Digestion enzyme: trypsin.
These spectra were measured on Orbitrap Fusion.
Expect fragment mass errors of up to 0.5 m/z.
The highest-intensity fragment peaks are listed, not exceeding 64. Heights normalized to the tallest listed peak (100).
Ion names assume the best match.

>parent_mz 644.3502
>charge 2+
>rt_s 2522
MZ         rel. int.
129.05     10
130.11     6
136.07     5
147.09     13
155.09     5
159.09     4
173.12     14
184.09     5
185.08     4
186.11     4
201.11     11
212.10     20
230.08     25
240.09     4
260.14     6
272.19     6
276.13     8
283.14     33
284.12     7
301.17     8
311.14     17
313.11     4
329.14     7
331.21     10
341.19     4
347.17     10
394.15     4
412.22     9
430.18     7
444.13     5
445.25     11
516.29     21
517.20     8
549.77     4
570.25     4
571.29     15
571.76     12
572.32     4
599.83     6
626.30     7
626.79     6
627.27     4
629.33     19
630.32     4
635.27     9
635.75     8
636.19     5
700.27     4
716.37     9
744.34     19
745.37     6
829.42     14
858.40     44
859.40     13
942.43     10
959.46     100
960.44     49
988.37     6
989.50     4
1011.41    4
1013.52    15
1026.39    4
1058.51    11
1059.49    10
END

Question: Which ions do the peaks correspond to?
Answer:
m/z 129.05: b2
m/z 147.09: y1
m/z 212.10: b3-H2O
m/z 230.08: b3
m/z 260.14: y2
m/z 301.17: a4
m/z 311.14: b4-H2O
m/z 313.11: y3-H2O
m/z 329.14: b4
m/z 331.21: y3
m/z 412.22: b5-H2O
m/z 430.18: b5
m/z 445.25: y4
m/z 516.29: y5
m/z 517.20: y5 isotope
m/z 629.33: y6
m/z 630.32: y6 isotope
m/z 635.27: prec-H2O 2+
m/z 744.34: y7
m/z 745.37: y7 isotope
m/z 858.40: y8
m/z 859.40: y8 isotope
m/z 942.43: y9-NH3
m/z 959.46: y9
m/z 960.44: y9 isotope
m/z 1011.41: b11-NH3
m/z 1058.51: y10

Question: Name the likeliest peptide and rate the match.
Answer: AGTVTNDIANAIK, probability 99%

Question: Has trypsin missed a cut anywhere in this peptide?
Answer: There are none.

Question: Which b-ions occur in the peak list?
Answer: b2, b3, b4 and b5.